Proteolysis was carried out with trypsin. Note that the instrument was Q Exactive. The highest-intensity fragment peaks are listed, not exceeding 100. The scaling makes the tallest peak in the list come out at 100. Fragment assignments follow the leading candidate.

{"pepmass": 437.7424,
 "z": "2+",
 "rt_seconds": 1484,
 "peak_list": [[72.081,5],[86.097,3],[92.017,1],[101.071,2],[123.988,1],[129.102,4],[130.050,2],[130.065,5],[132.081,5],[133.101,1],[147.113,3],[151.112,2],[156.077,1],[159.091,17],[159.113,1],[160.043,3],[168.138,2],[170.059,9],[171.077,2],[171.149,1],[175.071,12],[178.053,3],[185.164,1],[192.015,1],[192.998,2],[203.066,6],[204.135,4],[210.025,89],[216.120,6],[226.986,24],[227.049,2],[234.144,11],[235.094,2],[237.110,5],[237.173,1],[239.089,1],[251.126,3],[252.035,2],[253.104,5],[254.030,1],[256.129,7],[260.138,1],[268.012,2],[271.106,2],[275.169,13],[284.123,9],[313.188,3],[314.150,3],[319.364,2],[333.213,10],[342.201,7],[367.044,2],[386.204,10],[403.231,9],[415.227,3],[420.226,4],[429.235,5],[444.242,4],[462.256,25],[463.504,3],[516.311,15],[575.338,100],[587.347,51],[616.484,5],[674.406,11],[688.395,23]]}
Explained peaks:
86.10  L/I immonium
101.07  Q immonium
129.10  y1-H2O
147.11  y1
159.09  W immonium
204.14  y2
260.14  a2
275.17  y3
313.19  int. AIQ
386.20  y4-NH3
403.23  y4
516.31  y5
587.35  y6
688.40  y7
Proposed sequence: WTAIQAGK - 0.99
Modified residues: none; Formula: C40H63N11O11; Precursor mass error: -0.7 ppm; Explained intensity: 27%; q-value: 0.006; Neutral mass: 873.470 Da